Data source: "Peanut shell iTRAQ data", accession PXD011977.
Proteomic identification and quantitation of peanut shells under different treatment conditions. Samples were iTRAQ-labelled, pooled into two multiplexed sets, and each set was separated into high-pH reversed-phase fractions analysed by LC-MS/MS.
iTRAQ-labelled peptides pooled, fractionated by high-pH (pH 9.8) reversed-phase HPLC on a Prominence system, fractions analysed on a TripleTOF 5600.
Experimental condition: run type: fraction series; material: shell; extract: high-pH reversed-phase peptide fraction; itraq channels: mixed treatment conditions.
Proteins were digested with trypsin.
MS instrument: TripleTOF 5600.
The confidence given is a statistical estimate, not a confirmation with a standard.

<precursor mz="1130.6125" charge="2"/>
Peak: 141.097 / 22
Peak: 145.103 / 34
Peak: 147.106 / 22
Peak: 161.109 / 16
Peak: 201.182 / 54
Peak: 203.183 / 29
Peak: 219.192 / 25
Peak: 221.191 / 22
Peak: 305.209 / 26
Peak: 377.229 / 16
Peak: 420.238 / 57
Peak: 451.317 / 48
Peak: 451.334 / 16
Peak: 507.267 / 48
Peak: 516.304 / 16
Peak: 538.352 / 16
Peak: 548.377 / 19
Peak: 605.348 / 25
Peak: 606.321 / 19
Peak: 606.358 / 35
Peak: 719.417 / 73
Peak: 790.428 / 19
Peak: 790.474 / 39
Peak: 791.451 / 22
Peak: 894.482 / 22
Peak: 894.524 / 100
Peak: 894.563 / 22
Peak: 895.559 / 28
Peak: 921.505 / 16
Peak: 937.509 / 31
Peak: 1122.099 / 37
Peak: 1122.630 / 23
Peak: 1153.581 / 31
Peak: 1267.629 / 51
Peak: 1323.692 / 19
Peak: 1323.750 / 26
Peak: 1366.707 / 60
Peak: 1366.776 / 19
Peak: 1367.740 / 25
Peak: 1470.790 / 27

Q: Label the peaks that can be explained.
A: 451.317 y1+, 538.352 y2+, 894.524 y6+, 1323.692 y10+, 1470.790 y11+, 420.238 b1+, 507.267 b2+, 719.417 b4+, 790.474 b5+, 1267.629 b9+, 1366.707 b10+, 1122.099 precursor-NH3++, 305.209 whole tag

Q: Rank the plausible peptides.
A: [+304.2054]-DSVLAFSENVPGTTSK[+304.2054] (near certain)

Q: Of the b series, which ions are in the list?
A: b1, b2, b4, b5, b9 and b10.

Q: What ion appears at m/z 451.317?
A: The signal at m/z 451.317 corresponds to y1+, namely the last residue (K), charge 1+.

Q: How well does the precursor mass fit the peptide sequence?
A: The theoretical value, m/z 1130.6177, yields a relative error of -4.6 ppm.